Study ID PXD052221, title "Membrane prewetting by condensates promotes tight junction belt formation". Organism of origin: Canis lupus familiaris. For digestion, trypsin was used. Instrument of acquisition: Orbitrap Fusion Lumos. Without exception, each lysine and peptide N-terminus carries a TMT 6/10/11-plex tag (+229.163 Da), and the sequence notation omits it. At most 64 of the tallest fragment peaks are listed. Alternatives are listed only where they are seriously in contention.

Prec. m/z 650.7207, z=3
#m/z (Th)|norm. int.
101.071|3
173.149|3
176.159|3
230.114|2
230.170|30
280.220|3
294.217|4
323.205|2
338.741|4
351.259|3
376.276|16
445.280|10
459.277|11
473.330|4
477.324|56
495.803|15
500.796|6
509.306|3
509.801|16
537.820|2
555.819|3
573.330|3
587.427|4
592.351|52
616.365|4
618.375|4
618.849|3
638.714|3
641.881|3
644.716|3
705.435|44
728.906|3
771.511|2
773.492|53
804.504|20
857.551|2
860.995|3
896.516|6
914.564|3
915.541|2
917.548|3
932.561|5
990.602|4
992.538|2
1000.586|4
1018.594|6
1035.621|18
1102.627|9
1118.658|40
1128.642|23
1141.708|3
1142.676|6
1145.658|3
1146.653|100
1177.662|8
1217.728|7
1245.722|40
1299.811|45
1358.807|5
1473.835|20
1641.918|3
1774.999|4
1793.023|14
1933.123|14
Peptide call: KADGSTQVIDTK (almost certain)
Calculated monoisotopic mass: 1949.1402 Da; Mass error: +0.0 ppm; Explained intensity: 74%; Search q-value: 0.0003; Protein: Dihydrolipoyl dehydrogenase, mitochondrial (DLD, P49819); Protein positions: 166-177; Measured neutral mass: 1949.140 Da
Assignments: 101.071 = imm(Q), 230.114 = internal TQ, 230.170 = cleaved tag, 294.217 = b1^2+, 376.276 = y1, 459.277 = b5^2+, 477.324 = y2, 500.796 = b6-H2O^2+, 509.801 = b6^2+, 587.427 = b1, 592.351 = y3, 644.716 = prec-H2O^3+, 705.435 = y4, 728.906 = b10-NH3^2+, 773.492 = b3, 804.504 = y5, 915.541 = y6-NH3, 917.548 = b5, 932.561 = y6, 990.602 = a6, 1000.586 = b6-H2O, 1018.594 = b6, 1102.627 = y8-H2O, 1118.658 = a7, 1128.642 = b7-H2O, 1146.653 = b7, 1177.662 = y9, 1217.728 = a8, 1245.722 = b8, 1358.807 = b9, 1473.835 = b10